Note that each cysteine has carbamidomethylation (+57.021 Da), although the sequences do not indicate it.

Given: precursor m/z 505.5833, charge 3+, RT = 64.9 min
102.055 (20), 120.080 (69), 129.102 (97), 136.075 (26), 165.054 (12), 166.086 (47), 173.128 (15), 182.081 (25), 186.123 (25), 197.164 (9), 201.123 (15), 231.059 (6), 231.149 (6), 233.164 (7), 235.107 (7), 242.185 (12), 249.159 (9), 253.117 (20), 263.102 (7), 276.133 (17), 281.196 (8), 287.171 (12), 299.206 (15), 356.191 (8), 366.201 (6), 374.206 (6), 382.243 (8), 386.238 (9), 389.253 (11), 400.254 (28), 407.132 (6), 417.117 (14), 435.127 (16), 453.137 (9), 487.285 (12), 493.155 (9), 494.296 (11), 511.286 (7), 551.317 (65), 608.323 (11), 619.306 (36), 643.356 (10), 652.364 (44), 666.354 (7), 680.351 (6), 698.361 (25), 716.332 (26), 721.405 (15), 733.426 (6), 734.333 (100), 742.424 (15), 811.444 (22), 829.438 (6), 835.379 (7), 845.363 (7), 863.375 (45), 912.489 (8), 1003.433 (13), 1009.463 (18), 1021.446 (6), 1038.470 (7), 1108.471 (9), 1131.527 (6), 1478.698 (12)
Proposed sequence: KLFDDDETGKISF (0.99)
Molecular formula: C68H103N15O24
Theoretical neutral mass: 1513.7300 Da
Mass error: -1.3 ppm
Explained intensity: 58%
Order taken from the database: K1-L2
What each peak is: 102.06 -> imm(E) | 120.08 -> imm(F) | 166.09 -> y1 | 173.13 -> int(IS-CO) | 186.12 -> b3-H2O++ | 201.12 -> int(IS) | 231.06 -> int(DD) | 235.11 -> y2-H2O | 242.19 -> b2 | 253.12 -> y2 | 263.10 -> int(FD) | 287.17 -> int(TGK) | 299.21 -> int(GKI) | 366.20 -> y3 | 386.24 -> int(GKIS) | 389.25 -> b3 | 400.25 -> int(TGKI) | 493.16 -> int(FDDD) | 494.30 -> y4 | 551.32 -> y5 | 619.31 -> b5 | 652.36 -> y6 | 734.33 -> b6 | 835.38 -> a7 | 845.36 -> b7-H2O | 863.38 -> b7 | 1003.43 -> b9-H2O | 1021.45 -> b9 | 1108.47 -> y10-H2O | 1131.53 -> b10-H2O

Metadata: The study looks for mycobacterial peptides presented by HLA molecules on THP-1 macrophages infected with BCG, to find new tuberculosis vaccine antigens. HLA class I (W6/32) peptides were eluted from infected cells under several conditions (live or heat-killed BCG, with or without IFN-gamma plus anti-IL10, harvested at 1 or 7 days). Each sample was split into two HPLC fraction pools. Sample conditions: organism: Homo sapiens infected with Mycobacterium bovis BCG; strain: THP-1; material: macrophage-like cells (PMA-differentiated); treatment: infection with BCG-GFP; extract: HLA class I-bound peptides (W6/32 immunoprecipitation); fraction: pooled odd HPLC fractions. Protease digestion: not performed. Mass spectrometer used: Orbitrap Fusion Lumos.